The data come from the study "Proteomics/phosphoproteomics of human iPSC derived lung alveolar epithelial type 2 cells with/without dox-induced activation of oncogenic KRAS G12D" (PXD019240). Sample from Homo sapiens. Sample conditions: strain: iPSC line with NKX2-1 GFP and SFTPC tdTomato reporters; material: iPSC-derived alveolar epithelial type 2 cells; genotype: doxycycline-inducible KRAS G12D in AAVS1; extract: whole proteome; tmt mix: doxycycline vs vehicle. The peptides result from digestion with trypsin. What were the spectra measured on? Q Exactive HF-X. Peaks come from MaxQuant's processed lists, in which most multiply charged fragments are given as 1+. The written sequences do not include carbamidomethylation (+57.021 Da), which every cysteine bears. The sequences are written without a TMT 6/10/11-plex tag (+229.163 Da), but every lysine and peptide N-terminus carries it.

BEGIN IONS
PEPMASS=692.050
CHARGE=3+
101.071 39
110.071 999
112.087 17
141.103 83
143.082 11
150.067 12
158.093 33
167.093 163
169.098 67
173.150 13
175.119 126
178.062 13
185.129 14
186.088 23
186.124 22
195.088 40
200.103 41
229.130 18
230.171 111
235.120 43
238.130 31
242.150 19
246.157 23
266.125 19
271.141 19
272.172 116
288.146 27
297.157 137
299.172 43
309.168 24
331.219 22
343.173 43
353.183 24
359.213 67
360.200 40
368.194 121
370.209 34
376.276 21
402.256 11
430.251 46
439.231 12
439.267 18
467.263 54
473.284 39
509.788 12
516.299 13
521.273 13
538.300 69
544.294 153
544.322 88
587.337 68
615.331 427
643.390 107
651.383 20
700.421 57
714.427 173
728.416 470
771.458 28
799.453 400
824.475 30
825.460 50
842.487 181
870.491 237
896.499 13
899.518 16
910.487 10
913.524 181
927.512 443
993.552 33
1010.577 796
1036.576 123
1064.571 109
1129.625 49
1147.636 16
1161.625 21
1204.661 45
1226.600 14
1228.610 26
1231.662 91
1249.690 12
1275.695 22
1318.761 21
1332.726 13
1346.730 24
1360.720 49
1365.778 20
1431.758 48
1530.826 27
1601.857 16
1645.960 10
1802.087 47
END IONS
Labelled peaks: 175.12 (y1); 246.16 (y2); 360.20 (y3); 473.28 (y4); 544.32 (y5); 643.39 (y6); 714.43 (y7); 842.49 (y8); 913.52 (y9); 1010.58 (y10); 1147.64 (y11); 1204.66 (y12); 1275.70 (y13); 1346.73 (y14); 359.21 (b1); 430.25 (b2); 544.29 (b3); 615.33 (b4); 728.42 (b5); 799.45 (b6); 870.49 (b7); 927.51 (b8); 1064.57 (b9); 1161.63 (b10); 1360.72 (b12); 1431.76 (b13); 1530.83 (b14); 1601.86 (b15); 158.09 (y1-NH3); 229.13 (y2-NH3); 343.17 (y3-NH3); 825.46 (y8-NH3); 896.50 (y9-NH3); 993.55 (y10-NH3); 910.49 (b8-NH3); 331.22 (a1); 402.26 (a2); 516.30 (a3); 587.34 (a4); 700.42 (a5); 771.46 (a6); 899.52 (a8); 1036.58 (a9); 1332.73 (a12); 141.10 (int PA-CO); 143.08 (int AA); 167.09 (int GH-CO); 169.10 (int PA); 185.13 (int AL); 186.09 (int AN); 195.09 (int GH); 200.10 (int AQ); 235.12 (int HP); 242.15 (int AVA); 266.13 (int AGH); 271.14 (int AQA); 297.16 (int PAQ); 299.17 (int NAL); 368.19 (int PAQA); 370.21 (int ANAL); 467.26 (int PAQAV); 538.30 (int PAQAVA); 101.07 (Q immonium); 110.07 (H immonium); 112.09 (R-NH3 immonium); 230.17 (cleaved tag)
Hits:
1) EANALAAGHPAQAVAINAR, very strong, 99%
Mods: only the fixed ones
Formula: C86[13C]4H149N28[15N]O27
Calculated monoisotopic mass: 2073.1282 Da
Protein match: Spectrin beta chain, non-erythrocytic 2 (SPTBN2, O15020)
Protein positions: 1021-1039